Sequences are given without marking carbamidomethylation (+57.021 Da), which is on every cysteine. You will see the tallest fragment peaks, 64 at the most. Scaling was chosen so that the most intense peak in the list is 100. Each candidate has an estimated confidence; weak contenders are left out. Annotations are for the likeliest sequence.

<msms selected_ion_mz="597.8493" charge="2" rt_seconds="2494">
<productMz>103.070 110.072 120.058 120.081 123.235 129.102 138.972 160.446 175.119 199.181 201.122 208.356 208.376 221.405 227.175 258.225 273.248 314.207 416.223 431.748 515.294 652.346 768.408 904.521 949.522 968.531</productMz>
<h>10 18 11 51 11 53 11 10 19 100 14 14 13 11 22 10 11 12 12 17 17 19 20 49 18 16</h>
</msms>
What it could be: unassigned
Precursor neutral mass: 1193.684 Da

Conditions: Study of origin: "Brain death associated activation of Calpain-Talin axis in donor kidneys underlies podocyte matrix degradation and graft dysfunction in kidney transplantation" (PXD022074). Sample species: Homo sapiens. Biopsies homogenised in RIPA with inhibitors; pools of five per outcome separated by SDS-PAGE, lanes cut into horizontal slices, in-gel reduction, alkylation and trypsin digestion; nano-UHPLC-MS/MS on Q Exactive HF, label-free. Sample conditions: run type: fraction series; material: kidney cortex biopsy, pooled; fraction: gel slice 03. Digestion protease: trypsin. The instrument used was Q Exactive HF.